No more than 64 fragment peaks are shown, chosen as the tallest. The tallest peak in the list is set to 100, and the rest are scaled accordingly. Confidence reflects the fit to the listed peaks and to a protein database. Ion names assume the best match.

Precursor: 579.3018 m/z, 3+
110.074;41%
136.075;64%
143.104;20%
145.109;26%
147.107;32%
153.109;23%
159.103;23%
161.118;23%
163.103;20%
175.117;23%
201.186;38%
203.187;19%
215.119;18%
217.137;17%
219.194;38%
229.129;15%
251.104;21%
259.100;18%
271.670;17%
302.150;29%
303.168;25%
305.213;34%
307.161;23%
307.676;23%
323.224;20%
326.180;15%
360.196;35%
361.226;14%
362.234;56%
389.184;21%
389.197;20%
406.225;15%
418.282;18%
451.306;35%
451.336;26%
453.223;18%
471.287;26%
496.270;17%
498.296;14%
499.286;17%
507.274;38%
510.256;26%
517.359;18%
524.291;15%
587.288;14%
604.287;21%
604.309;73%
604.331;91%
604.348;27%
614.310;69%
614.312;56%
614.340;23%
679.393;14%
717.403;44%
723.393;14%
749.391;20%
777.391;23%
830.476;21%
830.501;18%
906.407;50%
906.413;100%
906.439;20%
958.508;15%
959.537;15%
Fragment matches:
ion	m/z
y1	175.12
y4	360.20
y5	507.27
y6	604.33
y7	717.40
y8	830.48
y9	959.54
b1	362.23
b2	499.29
b3	614.31
b4	777.39
b4^2	389.20
b5	906.41
b6^2	510.26
y6-17	587.29
a4	749.39
PFG internal	302.15
imm H	110.07
imm Y	136.08
intact tag	305.21
Best match: [iTRAQ8plex]-GHDYELLPFGAGR, almost certain
Calculated mass: 1734.8996 Da
Precursor error: -9.2 ppm
Intensity explained: 42%
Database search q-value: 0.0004
Measured neutral mass: 1734.884 Da
Residues whose order the peaks leave open: G10-G12

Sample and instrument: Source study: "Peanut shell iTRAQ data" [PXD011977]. The origin of the sample is Arachis hypogaea. Sample details: run type: fraction series; material: shell; extract: high-pH reversed-phase peptide fraction; itraq channels: mixed treatment conditions. Cleaved with trypsin. The instrument used was TripleTOF 5600.